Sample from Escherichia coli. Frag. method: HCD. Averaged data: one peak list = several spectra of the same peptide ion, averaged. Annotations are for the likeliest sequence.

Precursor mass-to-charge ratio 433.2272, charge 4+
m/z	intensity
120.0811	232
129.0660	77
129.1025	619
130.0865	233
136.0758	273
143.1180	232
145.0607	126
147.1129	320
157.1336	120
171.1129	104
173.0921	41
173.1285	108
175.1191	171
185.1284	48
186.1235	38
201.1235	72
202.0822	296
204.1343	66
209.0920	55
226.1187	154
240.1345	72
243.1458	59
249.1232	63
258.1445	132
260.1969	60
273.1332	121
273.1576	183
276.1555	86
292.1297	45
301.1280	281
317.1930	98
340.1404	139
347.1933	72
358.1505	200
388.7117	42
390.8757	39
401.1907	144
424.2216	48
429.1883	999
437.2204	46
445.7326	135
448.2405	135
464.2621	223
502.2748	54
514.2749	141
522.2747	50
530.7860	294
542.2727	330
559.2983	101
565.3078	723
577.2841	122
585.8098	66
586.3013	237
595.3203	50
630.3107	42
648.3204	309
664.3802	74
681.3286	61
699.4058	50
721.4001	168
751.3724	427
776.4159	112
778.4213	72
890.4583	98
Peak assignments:
147.1129 → y1+ +K
276.1555 → y2+ +E
347.1933 → y3+ +A
448.2405 → y4+ +T
577.2841 → y5+ +E
648.3204 → y6+ +A
776.4159 → y7+ +K
388.7117 → y7++
890.4583 → y8+ +N
445.7326 → y8++
502.2748 → y9++ +L
530.7860 → y10++ +G
301.1280 → b2+ +HY
358.1505 → b3+ +G
429.1883 → b4+ +A
542.2727 → b5+ +L
129.1025 → y1-H2O+
130.0865 → y1-NH3+
258.1445 → y2-H2O+
630.3107 → y6-H2O+
437.2204 → y8-NH3++
522.2747 → y10-NH3++
585.8098 → y11-H2O++
586.3013 → y11-NH3++
340.1404 → b3-H2O+
273.1332 → a2+
401.1907 → a4+
514.2749 → a5+
129.0660 → int. GA
143.1180 → int. GL-CO
157.1336 → int. AL-CO
171.1129 → int. GL
173.0921 → int. TA
185.1284 → int. AL
243.1458 → int. NK
292.1297 → int. YGA
136.0758 → imm. Y
Candidate peptides: {"HYGALQGLNKAETAEK": "very strong, 99%"}
Modifications: none
Molecular formula: C75H120N22O25
Calculated mass: 1728.8795 Da
Source protein: 2,3-bisphosphoglycerate-dependent phosphoglycerate mutase (gpmA, P62707)
Residues: 91-106
Organism: Escherichia coli